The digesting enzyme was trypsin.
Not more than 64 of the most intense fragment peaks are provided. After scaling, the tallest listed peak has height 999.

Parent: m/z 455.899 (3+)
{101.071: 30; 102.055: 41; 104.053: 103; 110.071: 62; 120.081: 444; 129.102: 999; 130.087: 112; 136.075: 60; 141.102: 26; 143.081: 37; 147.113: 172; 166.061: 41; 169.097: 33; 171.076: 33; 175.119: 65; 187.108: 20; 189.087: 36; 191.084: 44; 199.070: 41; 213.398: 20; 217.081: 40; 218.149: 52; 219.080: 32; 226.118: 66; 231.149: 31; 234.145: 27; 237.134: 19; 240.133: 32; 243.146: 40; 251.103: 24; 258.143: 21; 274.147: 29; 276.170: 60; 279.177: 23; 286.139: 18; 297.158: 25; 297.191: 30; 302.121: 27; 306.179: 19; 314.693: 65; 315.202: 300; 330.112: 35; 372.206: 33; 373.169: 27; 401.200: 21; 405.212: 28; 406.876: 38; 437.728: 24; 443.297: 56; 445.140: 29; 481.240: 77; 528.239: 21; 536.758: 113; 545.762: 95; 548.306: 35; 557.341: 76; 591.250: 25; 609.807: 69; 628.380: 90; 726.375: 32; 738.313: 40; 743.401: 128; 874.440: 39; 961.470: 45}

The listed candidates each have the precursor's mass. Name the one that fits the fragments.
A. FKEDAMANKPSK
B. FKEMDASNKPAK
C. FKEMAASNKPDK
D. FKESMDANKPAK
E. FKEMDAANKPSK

D, that is, FKESMDANKPAK. b and y ion matches: 8 for A, 12 for B, 7 for C, 19 for D and 8 for E.

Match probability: 99%
Assigned peaks: {"immonium E": 102.055, "immonium M": 104.053, "immonium F": 120.081, "y_1-H2O": 129.102, "y_1-NH3": 130.087, "int PA-CO": 141.102, "y_1": 147.113, "int PA": 169.097, "int ES-CO": 189.087, "int SM-CO": 191.084, "int ES-H2O": 199.070, "int ES": 217.081, "y_2": 218.149, "int SM": 219.080, "int KE-H2O": 240.133, "int NK": 243.146, "int KE": 258.143, "b_2": 276.170, "y_5++": 279.177, "y_3-H2O": 297.191, "y_6-NH3++": 306.179, "y_6++": 314.693, "y_3": 315.202, "y_7++": 372.206, "b_3": 405.212, "y_11+++": 406.876, "y_8++": 437.728, "y_4": 443.297, "y_9++": 481.240, "y_10-H2O++": 536.758, "y_10++": 545.762, "y_5": 557.341, "y_11++": 609.807, "y_6": 628.380, "y_7-NH3": 726.375, "b_6": 738.313, "y_7": 743.401, "y_8": 874.440, "y_9": 961.470}